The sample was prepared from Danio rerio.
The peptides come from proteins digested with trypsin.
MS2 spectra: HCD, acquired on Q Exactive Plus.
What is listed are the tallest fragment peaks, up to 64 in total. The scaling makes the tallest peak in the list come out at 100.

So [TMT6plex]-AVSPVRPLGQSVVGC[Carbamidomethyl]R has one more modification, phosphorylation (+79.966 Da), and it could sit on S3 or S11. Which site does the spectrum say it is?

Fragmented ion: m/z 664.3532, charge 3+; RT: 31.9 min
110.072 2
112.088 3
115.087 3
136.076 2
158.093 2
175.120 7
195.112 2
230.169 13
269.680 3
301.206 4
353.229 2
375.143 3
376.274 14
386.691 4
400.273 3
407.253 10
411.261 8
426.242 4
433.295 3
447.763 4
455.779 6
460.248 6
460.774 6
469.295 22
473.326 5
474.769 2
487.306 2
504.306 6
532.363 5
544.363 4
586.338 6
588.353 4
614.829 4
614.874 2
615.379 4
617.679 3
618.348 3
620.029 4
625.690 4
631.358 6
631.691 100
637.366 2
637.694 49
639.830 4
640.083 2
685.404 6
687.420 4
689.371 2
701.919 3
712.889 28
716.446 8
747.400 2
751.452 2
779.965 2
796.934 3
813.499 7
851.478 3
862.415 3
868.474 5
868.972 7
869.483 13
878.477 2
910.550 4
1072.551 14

The residue carrying it is S3: [TMT6plex]-AVS[Phospho]PVRPLGQSVVGC[Carbamidomethyl]R. Take b6²⁺ at 460.248, y13²⁺ at 712.889 and y10 at 1072.551: this evidence fits S3 and not S11.

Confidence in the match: near certain
Peaks accounted for:
112.088 → imm. R-NH3
158.093 → y1-NH3
175.120 → y1
230.169 → tag ion
301.206 → b1
353.229 → internal PVR
375.143 → y3-NH3
400.273 → b2
411.261 → b6-H3PO4²⁺
460.248 → b6²⁺
469.295 → b3-H3PO4
614.829 → y11²⁺
631.691 → parent-H3PO4³⁺
701.919 → b12-H3PO4²⁺
712.889 → y13²⁺
747.400 → y14-H3PO4²⁺
751.452 → b13-H3PO4²⁺
779.965 → b14-H3PO4²⁺
796.934 → y15-H3PO4²⁺
862.415 → y8
1072.551 → y10